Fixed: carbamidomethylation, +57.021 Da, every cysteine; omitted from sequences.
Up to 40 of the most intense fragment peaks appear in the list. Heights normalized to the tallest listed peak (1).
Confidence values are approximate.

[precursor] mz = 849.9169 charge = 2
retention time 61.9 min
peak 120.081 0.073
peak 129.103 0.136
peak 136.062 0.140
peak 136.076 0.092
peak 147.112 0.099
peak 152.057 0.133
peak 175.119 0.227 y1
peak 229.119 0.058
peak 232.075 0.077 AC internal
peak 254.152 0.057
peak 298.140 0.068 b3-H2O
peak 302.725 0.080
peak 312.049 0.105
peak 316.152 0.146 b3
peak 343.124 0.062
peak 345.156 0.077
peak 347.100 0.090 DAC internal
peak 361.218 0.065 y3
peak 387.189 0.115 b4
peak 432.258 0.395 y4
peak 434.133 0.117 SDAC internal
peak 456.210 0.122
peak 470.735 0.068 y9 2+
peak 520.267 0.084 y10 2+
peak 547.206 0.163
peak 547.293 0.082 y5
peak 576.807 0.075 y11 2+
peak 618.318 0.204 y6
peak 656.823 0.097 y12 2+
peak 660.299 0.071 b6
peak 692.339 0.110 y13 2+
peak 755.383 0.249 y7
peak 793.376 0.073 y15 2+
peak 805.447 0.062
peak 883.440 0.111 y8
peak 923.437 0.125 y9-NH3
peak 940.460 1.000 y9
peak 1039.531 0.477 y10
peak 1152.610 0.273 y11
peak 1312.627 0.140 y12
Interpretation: ISDACLVGQHADASVR (0.99)
PTMs: only the fixed ones | Chemical formula: C69H115N23O25S | Precursor error: +2.2 ppm | Share of listed intensity explained: 76% | Cleavages seen: 13 of 15 | Neutral mass: 1697.819 Da | Stretches of unproven order: S2-D3, S14-V15

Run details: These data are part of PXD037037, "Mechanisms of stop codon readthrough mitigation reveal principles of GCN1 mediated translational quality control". Species in the dataset: Caenorhabditis elegans and Homo sapiens. The protease used was trypsin. The fragmentation method was HCD, and the measurements were made on Q Exactive HF.